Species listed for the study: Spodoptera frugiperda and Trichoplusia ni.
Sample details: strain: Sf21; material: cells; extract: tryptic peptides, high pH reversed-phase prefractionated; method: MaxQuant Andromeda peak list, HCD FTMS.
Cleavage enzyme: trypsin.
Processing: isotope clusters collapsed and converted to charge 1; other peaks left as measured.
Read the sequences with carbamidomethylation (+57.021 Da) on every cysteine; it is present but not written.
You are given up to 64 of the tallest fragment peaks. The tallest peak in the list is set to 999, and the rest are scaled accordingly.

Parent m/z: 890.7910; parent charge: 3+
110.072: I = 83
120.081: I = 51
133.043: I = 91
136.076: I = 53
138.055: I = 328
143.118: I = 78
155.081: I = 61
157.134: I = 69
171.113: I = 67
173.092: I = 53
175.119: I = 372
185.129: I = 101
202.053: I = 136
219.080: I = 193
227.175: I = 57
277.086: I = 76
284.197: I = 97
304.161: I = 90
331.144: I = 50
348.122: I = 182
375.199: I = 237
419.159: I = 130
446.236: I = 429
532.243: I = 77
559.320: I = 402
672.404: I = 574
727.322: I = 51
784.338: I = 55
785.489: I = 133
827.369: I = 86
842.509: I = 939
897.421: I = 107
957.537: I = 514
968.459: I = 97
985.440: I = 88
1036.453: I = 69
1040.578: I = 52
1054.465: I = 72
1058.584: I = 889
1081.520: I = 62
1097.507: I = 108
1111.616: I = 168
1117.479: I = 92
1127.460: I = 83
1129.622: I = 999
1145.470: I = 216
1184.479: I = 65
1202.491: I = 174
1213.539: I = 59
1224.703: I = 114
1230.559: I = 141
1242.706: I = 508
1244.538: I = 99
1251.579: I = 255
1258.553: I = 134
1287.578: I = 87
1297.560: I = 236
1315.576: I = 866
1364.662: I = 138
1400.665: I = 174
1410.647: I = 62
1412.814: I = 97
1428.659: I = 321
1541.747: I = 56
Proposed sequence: AM(ox)EAISHAGTCLGILATDGILLAAER, secure
Modified residues: oxidation on M2
Chemical formula: C113H192N32O38S2
Theoretical neutral mass: 2669.3517 Da
Error: -0.2 ppm
Intensity explained: 87%
Observed mass: 2669.351 Da
Termini: one end was not made by the enzyme
Fragment assignments: y11 = 1129.62; y8 = 842.51; y10 = 1058.58; b13 = 1315.58; y6 = 672.40; y9 = 957.54; y12 = 1242.71; y4 = 446.24; y5 = 559.32; y1 = 175.12; b14 = 1428.66; b13-CH4SO = 1251.58; y3 = 375.20; b13-H2O = 1297.56; b11 = 1145.47; b2 = 219.08; b3 = 348.12; a14 = 1400.67; y11-H2O = 1111.62; a12 = 1230.56; b14-CH4SO = 1364.66; b12 = 1258.55; y7 = 785.49; b4 = 419.16; y12-H2O = 1224.70; int AI = 185.13; int LGI = 284.20; y14 = 1412.81; a11 = 1117.48; immonium C(cam) = 133.04; y2 = 304.16; b10 = 985.44; a13 = 1287.58; b8 = 827.37; b11-H2O = 1127.46; immonium H = 110.07; int LG-CO = 143.12; b5 = 532.24; int M(ox)E = 277.09; int AI-CO = 157.13; int LG = 171.11; b14-H2O = 1410.65; b2-CH4SO = 155.08; int IL = 227.18; b15 = 1541.75; int AT = 173.09; y10-H2O = 1040.58; int CLG = 331.14